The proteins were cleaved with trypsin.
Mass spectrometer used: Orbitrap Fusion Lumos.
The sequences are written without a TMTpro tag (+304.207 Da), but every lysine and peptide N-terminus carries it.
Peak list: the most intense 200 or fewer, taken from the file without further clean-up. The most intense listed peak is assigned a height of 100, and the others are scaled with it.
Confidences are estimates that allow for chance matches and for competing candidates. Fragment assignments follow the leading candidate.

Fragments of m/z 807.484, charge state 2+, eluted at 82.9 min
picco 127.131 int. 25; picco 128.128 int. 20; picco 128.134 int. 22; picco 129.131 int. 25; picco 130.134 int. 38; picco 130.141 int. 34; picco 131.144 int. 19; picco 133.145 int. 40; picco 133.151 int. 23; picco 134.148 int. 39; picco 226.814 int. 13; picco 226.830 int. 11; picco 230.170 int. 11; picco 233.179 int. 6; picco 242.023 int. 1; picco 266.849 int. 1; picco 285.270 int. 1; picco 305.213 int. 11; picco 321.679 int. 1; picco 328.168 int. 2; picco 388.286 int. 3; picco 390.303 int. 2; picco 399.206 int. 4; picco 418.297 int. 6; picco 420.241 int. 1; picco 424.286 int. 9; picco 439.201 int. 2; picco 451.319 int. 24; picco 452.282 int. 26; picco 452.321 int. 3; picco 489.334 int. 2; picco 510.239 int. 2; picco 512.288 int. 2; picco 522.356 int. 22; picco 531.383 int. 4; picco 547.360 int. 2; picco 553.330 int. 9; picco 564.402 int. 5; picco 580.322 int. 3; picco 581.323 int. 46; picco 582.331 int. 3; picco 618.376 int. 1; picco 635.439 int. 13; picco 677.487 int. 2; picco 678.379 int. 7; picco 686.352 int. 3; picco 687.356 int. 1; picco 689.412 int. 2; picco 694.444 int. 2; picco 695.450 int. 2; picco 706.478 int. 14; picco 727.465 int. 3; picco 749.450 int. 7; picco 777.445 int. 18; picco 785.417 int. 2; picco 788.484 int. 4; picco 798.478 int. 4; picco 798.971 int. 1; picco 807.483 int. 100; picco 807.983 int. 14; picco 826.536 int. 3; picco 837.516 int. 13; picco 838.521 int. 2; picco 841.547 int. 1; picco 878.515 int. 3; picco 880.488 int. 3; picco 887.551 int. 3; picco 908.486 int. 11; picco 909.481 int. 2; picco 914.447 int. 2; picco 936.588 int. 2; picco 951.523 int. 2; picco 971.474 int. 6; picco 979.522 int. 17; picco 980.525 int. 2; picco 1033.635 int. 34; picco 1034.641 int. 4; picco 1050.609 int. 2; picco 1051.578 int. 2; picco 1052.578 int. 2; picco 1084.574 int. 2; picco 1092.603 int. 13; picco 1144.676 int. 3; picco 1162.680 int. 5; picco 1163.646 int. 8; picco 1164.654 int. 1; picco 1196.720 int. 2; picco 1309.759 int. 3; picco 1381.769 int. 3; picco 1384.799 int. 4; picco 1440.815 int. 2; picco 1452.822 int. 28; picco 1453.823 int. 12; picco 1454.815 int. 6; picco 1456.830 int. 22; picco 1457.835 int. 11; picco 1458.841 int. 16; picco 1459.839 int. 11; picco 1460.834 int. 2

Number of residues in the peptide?
Residues: 9.

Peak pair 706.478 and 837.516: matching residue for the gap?
The interval measures 131.038 and matches methionine (M), residue mass 131.040.

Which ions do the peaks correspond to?
y1 +K = 451.319; y2 +A = 522.356; y3 +L = 635.439; y4 +A = 706.478; y5 +M = 837.516; y6 +V = 936.588; y7 +P = 1033.635; y8 +E = 1162.680; b1 +F = 452.282; b2 +E = 581.323; b3 +P = 678.379; b4 +V = 777.445; b5 +M = 908.486; b6 +A = 979.522; b7 +L = 1092.603; b8 +A = 1163.646; y8-18 = 1144.676; a1 = 424.286; a2 = 553.330; a4 = 749.450; a5 = 880.488; a6 = 951.523; precursor-18^2 = 798.478; precursor^2 = 807.483; int PVM = 328.168; int PVMA = 399.206; int PVMAL = 512.288; cleaved tag = 305.213; reporter ion = 127.131; reporter ion = 128.128; reporter ion = 128.134; reporter ion = 129.131; reporter ion = 130.134; reporter ion = 130.141; reporter ion = 131.144; reporter ion = 133.145; reporter ion = 133.151; reporter ion = 134.148; y1 isotope = 452.321; b2 isotope = 582.331; precursor^2 isotope = 807.983; y5 isotope = 838.521; b6 isotope = 980.525; y7 isotope = 1034.641; b8 isotope = 1164.654

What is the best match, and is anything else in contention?
FEPVMALAK
Certainty: 99%
Another precursor seems to contribute: IAEAVVYLK (2+, m/z 807.51): b2 = 489.334; y2 = 564.402; b3 = 618.376; b4 = 689.412; y3 = 727.465; b5 = 788.484; y4 = 826.536; b6 = 887.551; b7 = 1050.609; y8 = 1196.720